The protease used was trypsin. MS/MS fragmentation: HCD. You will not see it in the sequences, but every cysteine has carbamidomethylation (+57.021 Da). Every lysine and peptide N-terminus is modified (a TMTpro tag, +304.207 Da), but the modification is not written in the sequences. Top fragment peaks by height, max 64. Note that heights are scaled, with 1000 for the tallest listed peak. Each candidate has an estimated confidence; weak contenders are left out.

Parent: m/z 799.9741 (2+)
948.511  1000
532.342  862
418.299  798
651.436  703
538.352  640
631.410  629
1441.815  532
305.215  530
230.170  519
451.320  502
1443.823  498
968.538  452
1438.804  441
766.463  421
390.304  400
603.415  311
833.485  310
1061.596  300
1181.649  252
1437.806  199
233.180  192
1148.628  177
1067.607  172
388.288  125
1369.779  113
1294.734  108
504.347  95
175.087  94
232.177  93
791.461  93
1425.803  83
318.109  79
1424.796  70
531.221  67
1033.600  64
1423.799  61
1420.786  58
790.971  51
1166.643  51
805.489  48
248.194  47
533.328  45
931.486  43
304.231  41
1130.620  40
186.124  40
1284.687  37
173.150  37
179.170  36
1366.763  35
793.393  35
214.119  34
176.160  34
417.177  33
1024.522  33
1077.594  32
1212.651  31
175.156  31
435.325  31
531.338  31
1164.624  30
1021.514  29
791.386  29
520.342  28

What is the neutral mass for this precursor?
A neutral mass of 1597.934 Da follows from (m/z − 1.00728) × 2.

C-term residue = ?
K (lysine).

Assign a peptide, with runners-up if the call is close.
LNVW(ox)DLSK
Certainty: 0.90

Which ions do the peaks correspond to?
- y1, 451.32
- y2, 538.35
- y3, 651.44
- y4, 766.46
- y5, 968.54
- y6, 1067.61
- y7, 1181.65
- b1, 418.30
- b2, 532.34
- b3, 631.41
- b4, 833.49
- b5, 948.51
- b6, 1061.60
- b7, 1148.63
- y2-H2O, 520.34
- y7-NH3, 1164.62
- b5-NH3, 931.49
- b7-H2O, 1130.62
- a1, 390.30
- a2, 504.35
- a3, 603.42
- a4, 805.49
- a6, 1033.60
- parent-H2O²⁺, 790.97
- parent-NH3²⁺, 791.46
- internal NV-CO, 186.12
- internal NV, 214.12
- internal W(ox)D, 318.11
- internal VW(ox)D, 417.18
- internal NVW(ox)D, 531.22
- whole tag, 305.22

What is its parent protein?
Histone-binding protein RBBP4 (RBBP4, Q09028, Homo sapiens), residues 342 to 349 (not unique: other genes encoding it, 1).

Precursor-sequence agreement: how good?
The deviation from the calculated m/z of 799.9735 is +0.7 ppm.

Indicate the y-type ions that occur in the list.
y1, y2, y3, y4, y5, y6 and y7.

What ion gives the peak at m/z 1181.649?
The peak at m/z 1181.649 belongs to y7, i.e. the last 7 residues (NVWDLSK), charge 1+.